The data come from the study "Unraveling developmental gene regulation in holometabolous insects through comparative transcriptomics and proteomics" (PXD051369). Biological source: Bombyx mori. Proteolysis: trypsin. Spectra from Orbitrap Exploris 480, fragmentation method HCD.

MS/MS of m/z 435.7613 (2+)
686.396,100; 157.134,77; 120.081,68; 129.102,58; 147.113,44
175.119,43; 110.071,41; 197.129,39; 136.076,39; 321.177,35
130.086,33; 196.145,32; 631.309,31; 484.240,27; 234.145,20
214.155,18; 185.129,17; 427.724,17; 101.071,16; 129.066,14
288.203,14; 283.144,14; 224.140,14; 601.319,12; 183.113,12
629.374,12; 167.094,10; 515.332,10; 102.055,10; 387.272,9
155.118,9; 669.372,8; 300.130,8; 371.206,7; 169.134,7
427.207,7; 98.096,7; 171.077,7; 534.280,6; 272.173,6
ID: ALGNQVIR
Certainty: 99%
Modifications: none
Calculated mass: 869.5083 Da
Precursor mass error: -0.3 ppm
Intensity explained: 36%
Backbone bonds with an ion: 6 of 7
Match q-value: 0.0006
Order not shown by the fragments: A1-L2
Marked peaks:
686.396,100 y6; 157.134,77 a2; 120.081,68 ?; 129.102,58 ?; 147.113,44 ?
175.119,43 y1; 110.071,41 ?; 197.129,39 ?; 136.076,39 ?; 321.177,35 ?
130.086,33 ?; 196.145,32 ?; 631.309,31 ?; 484.240,27 ?; 234.145,20 ?
214.155,18 a3; 185.129,17 b2; 427.724,17 ?; 101.071,16 imm Q; 129.066,14 ?
288.203,14 y2; 283.144,14 ?; 224.140,14 b3-H2O; 601.319,12 ?; 183.113,12 ?
629.374,12 y5; 167.094,10 ?; 515.332,10 y4; 102.055,10 ?; 387.272,9 y3
155.118,9 ?; 669.372,8 y6-NH3; 300.130,8 GNQ internal; 371.206,7 ?; 169.134,7 ?
427.207,7 ?; 98.096,7 ?; 171.077,7 ?; 534.280,6 ?; 272.173,6 ?